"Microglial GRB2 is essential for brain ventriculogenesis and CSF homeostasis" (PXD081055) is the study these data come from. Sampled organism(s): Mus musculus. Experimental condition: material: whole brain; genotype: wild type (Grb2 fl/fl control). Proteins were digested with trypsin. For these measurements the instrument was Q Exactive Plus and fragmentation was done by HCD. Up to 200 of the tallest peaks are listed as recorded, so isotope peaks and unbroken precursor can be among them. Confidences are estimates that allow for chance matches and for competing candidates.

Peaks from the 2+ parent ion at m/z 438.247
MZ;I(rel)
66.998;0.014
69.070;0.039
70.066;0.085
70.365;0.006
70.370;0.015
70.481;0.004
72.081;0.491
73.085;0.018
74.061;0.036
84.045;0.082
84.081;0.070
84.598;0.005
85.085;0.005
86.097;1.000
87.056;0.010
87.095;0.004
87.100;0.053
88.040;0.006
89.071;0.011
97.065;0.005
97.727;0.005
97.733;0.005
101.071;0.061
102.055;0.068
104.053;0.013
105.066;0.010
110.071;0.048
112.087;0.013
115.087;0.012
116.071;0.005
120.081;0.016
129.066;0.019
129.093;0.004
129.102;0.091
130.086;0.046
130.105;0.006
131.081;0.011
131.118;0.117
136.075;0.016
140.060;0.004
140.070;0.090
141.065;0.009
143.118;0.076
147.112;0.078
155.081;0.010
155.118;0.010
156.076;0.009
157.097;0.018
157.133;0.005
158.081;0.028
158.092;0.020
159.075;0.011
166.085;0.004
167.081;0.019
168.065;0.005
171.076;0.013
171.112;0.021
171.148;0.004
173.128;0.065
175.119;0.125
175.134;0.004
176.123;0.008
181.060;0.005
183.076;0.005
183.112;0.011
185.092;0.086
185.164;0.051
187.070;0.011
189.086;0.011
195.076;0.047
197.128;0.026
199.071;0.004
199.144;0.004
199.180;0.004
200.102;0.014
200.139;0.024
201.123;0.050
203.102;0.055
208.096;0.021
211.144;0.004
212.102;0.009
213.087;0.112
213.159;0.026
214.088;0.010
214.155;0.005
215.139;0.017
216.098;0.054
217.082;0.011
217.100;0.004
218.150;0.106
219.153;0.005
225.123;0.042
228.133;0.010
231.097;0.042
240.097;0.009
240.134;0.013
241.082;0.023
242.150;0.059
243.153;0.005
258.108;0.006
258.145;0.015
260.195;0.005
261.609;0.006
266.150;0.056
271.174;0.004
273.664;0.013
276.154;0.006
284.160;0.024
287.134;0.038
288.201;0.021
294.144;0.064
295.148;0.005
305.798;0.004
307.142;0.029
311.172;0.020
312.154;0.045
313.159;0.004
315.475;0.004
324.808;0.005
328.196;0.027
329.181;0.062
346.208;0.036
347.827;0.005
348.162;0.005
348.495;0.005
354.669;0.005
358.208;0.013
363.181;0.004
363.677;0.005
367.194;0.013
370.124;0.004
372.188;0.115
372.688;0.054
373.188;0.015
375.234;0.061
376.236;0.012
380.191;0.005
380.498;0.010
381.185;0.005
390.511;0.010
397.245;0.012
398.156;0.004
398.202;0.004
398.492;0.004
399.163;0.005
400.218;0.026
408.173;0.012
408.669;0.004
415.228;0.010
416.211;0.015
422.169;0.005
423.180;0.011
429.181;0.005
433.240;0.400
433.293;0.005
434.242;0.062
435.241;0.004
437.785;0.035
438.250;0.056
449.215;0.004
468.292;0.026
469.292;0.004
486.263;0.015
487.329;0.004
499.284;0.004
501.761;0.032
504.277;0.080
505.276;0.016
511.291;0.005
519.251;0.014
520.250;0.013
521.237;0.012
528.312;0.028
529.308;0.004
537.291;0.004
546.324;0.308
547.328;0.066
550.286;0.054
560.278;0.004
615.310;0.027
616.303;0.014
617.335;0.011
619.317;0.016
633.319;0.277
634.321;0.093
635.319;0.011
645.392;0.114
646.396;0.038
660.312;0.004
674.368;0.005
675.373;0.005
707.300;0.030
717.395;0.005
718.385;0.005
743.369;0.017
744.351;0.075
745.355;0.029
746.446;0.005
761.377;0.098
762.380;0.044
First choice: ETVLSQAK
How sure: 99%
Chemical formula: C37H66N10O14
Matched intensity: 54%
Bonds covered: 7 of 7
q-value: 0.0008
Source protein: A-kinase anchor protein 5 (Akap5, D3YVF0)
Organism: Mus musculus
Order taken from the database: none
Interpreted peaks: imm. V (72.081), imm. V 13C (73.085), imm. T (74.061), imm. E-H2O (84.045), imm. K-NH3 (84.081), imm. K-NH3 13C (85.085), imm. L/I (86.097), imm. L/I 13C (87.100), imm. Q (101.071), a(1) (102.055), y(1)-H2O (129.102), y(1)-NH3 (130.086), y(1)-H2O 13C (130.105), y(1) (147.112), int(VL-CO) (185.164), int(QA) (200.102), y(2)-H2O (200.139), y(2)-NH3 (201.123), a(2) (203.102), b(2)-H2O (213.087), int(VL) (213.159), b(2)-H2O 13C (214.088), int(SQ) (216.098), int(SQ) 13C (217.100), y(2) (218.150), y(2) 13C (219.153), b(2) (231.097), y(5) 2+ (273.664), int(SQA) (287.134), b(3)-H2O (312.154), b(3)-H2O 13C (313.159), y(3)-H2O (328.196), y(3)-NH3 (329.181), y(3) (346.208), int(LSQA) (400.218), y(4)-H2O (415.228), y(4)-NH3 (416.211), y(4) (433.240), y(4) 13C (434.242), y(5)-H2O (528.312), y(5) (546.324), y(5) 13C (547.328), y(6) (645.392), y(6) 13C (646.396), y(7) (746.446)